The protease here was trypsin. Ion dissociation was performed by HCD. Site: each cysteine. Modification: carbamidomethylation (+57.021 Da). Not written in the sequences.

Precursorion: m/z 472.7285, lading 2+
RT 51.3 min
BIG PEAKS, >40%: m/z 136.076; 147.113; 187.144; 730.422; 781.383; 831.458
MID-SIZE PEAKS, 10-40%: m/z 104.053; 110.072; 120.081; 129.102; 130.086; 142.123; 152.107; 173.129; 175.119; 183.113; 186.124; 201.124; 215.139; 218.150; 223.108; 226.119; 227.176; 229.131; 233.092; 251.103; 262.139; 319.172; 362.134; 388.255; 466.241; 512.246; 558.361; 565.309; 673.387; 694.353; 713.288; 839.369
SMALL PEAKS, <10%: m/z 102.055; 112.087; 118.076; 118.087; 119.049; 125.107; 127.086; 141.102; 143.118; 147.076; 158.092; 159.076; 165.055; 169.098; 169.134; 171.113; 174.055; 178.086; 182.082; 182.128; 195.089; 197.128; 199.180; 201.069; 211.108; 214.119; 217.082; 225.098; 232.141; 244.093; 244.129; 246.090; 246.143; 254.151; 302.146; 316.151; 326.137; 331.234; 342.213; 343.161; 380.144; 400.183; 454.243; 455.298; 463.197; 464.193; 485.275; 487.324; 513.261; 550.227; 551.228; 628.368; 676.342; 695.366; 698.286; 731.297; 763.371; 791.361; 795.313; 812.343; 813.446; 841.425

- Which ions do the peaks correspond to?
  m/z 102.06: imm E
m/z 112.09: imm R-NH3
m/z 120.08: imm F
m/z 136.08: imm Y
m/z 158.09: y1-NH3+
m/z 175.12: y1+
m/z 223.11: a2+
m/z 232.14: y2+
m/z 233.09: b2-H2O+
m/z 251.10: b2+
m/z 302.15: y3-NH3+
m/z 316.15: internal-SEV
m/z 319.17: y3+
m/z 362.13: b3-H2O+
m/z 380.14: b3+
m/z 466.24: y4+
m/z 565.31: y5+
m/z 676.34: y6-H2O+
m/z 694.35: y6+
m/z 763.37: y7-H2O+
m/z 781.38: y7+

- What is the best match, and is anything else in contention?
  YSEVFSGR 99%

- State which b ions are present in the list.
  b2 and b3.